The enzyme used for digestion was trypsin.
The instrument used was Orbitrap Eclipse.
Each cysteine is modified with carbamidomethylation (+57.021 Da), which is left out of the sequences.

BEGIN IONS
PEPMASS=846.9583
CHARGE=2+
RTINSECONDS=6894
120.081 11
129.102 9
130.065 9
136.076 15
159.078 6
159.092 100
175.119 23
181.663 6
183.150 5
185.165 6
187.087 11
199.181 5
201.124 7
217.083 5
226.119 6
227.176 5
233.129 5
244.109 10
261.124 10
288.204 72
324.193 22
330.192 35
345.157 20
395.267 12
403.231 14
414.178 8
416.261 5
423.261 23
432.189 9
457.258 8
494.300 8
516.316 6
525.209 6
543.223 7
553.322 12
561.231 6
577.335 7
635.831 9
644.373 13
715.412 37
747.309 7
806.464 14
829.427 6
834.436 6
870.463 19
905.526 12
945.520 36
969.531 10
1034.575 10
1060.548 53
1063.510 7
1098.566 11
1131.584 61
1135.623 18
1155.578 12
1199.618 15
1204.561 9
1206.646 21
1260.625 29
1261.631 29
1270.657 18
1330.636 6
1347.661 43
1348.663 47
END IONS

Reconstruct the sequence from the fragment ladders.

The precursor's neutral mass is 1691.902 Da, given m/z 846.9583 and charge 2+.

y ions read from the C-terminal end; the starting point is water plus a proton (19.018):
y1 175.119: +156.101 = R
y2 288.204: +113.085 = L/I
y3 416.261: +128.057 = Q
y4 553.322: +137.061 = H
y 870.463: +317.141 = a stretch of undetermined residues
y 969.531: +99.068 = V
y 1098.566: +129.035 = E
y 1199.618: +101.052 = T
y 1270.657: +71.039 = A
Between the last y ion and the whole peptide (MH+): 422.25 = a stretch of undetermined residues

b ladder (N-terminus first), start = proton (1.007):
b 324.193: +323.186 = a stretch of undetermined residues
b 423.261: +99.068 = V
b 494.300: +71.039 = A

Together the steps give {323.186}VATEV{317.141}HQLR, with each open stretch written as its mass. Any L could be I.

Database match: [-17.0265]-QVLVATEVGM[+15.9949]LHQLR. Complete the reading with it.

323.186 = [-17.0265]-QVL (calculated 323.185)
317.141 = GM[+15.9949]L (calculated 317.141)
Its calculated mass is 1691.903 Da, and the precursor gives 1691.902.

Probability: 99%
Fragment ions: [(175.119, "y1"), (288.204, "y2"), (324.193, "b3"), (395.267, "a4"), (416.261, "y3"), (423.261, "b4"), (494.300, "b5"), (553.322, "y4"), (577.335, "b6-H2O"), (635.831, "y11++"), (806.464, "y7-CH4SO"), (870.463, "y7"), (969.531, "y8"), (1034.575, "y9-CH4SO"), (1098.566, "y9"), (1135.623, "y10-CH4SO"), (1199.618, "y10"), (1260.625, "b12-NH3"), (1261.631, "b12-NH3 M+1"), (1270.657, "y11")]
Apparently also in the isolation window: TGWSEADVMAQIDLR, charge 2, m/z 846.41; its peaks: b2 159.078, b3 345.157, y3 403.231, b4 432.189, y4 516.316, b5 561.231, y5 644.373, y6 715.412, y8 945.520, y9 1060.548, y10 1131.584, y12 1347.661